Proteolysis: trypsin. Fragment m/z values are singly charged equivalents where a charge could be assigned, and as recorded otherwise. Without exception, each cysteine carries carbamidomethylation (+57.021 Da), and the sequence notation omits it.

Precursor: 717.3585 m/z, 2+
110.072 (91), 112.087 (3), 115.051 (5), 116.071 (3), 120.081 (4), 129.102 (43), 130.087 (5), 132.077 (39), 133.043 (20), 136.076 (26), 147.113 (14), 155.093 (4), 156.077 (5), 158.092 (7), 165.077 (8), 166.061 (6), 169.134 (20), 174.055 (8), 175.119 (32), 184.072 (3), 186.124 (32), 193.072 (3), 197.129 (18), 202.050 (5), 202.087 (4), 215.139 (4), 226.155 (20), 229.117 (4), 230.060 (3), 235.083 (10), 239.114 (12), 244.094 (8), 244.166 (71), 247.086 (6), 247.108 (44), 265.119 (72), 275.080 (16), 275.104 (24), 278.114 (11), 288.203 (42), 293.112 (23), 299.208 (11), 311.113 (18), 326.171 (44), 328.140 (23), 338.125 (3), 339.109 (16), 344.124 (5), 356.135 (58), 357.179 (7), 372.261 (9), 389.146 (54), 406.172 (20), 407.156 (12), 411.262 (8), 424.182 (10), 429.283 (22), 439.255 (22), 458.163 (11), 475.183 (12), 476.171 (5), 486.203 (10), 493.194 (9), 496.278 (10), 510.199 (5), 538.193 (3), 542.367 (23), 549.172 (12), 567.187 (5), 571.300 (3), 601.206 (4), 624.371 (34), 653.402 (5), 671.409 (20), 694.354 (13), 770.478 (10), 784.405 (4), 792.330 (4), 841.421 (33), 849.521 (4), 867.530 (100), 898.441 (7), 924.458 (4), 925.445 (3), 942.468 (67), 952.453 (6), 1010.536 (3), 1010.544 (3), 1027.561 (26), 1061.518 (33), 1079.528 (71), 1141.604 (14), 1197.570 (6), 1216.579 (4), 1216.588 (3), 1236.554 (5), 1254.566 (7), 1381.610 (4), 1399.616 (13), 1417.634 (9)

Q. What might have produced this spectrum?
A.
  EYNCPVELGKPK	0.99

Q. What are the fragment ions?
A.
| m/z | ion |
|---|---|
| 147.11 | y1 |
| 244.17 | y2 |
| 372.26 | y3 |
| 429.28 | y4 |
| 542.37 | y5 |
| 671.41 | y6 |
| 770.48 | y7 |
| 867.53 | y8 |
| 1027.56 | y9 |
| 1141.60 | y10 |
| 571.30 | y10(2+) |
| 293.11 | b2 |
| 407.16 | b3 |
| 567.19 | b4 |
| 129.10 | y1-H2O |
| 130.09 | y1-NH3 |
| 226.16 | y2-H2O |
| 653.40 | y6-H2O |
| 849.52 | y8-H2O |
| 1010.54 | y9-NH3 |
| 275.10 | b2-H2O |
| 389.15 | b3-H2O |
| 549.17 | b4-H2O |
| 265.12 | a2 |
| 299.21 | int(LGK) |
| 326.17 | int(PVE) |
| 439.26 | int(PVEL) |
| 486.20 | int(CPVE) |
| 496.28 | int(PVELG) |
| 624.37 | int(PVELGK) |
| 133.04 | Imm-C(cam) |
| 136.08 | Imm-Y |

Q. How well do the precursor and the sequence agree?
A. Referenced to the computed m/z of 717.3583, the error is +0.3 ppm.